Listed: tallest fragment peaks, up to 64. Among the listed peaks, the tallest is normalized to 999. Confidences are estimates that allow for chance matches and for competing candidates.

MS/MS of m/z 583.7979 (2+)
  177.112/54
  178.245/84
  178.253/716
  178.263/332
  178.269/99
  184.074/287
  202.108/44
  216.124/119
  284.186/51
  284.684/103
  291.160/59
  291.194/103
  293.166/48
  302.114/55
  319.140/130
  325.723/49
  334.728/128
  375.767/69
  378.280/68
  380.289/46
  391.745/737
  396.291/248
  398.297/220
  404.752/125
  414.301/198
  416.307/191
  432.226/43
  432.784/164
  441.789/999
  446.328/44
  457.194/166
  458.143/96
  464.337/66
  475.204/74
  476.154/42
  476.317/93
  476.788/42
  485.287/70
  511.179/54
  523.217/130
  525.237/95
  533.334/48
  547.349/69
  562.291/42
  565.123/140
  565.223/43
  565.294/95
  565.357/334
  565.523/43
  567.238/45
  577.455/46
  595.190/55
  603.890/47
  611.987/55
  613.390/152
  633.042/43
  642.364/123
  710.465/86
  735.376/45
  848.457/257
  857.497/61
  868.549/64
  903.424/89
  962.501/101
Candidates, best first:
1. FVYDPLLNW: 0.90
Formula: C59H79N11O14
Calculated monoisotopic mass: 1165.5808 Da
Precursor mass error: +0.4 ppm
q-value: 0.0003
From protein: Serine/threonine-protein kinase mTOR (MTOR, P42345)
Position in protein: 2421-2429
Species: Homo sapiens
Precursor neutral mass: 1165.581 Da
Stretches of unproven order: F1-D4, P5-L6
Peak identities: 302.114: y(2)-NH3+, 319.140: y(2)+, 432.226: y(3)+, 525.237: b(4)+, 642.364: y(5)+, 735.376: b(6)+, 848.457: b(7)+, 903.424: y(7)-NH3+, 962.501: b(8)+

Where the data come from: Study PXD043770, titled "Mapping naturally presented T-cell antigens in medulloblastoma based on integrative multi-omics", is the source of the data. Source species: Homo sapiens. Recorded for this sample: material: brain tumor tissue; clinical group: medulloblastoma; extract: HLA class I immunoprecipitation (W6/32). The peptides went into the measurement without being digested by a protease. Note that the data were acquired on Orbitrap Fusion Lumos with CID fragmentation.